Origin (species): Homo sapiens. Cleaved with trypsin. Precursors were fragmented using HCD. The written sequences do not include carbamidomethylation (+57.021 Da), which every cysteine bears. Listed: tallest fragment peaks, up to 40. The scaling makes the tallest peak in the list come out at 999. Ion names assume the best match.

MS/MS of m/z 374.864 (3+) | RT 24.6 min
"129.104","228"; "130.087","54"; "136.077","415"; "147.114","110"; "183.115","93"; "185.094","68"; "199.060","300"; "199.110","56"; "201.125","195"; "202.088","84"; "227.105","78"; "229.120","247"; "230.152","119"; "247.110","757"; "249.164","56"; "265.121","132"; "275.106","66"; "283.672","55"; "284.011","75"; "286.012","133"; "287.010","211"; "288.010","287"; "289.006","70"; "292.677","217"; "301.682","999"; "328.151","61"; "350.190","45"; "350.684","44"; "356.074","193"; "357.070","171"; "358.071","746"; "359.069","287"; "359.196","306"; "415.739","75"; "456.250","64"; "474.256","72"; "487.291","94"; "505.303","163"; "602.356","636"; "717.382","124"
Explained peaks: y1 = 147.114; y4 = 505.303; y5 = 602.356; y5++ = 301.682; y6 = 717.382; y6++ = 359.196; y7++ = 415.739; y1-H2O = 129.104; y1-NH3 = 130.087; y4-H2O = 487.291; y5-H2O++ = 292.677; y6-H2O++ = 350.190; y6-NH3++ = 350.684; b2-H2O = 275.106; a2 = 265.121; internal PE-CO = 199.110; internal ID-CO = 201.125; internal PE = 227.105; internal ID = 229.120; internal TK = 230.152; internal PET = 328.151; internal PETK = 456.250; immonium Y = 136.077
Proposed sequence: EYIDPETKK, almost certain
Modifications: none
Calculated monoisotopic mass: 1121.5605 Da
Explained intensity: 55%
Bonds covered: 5 of 8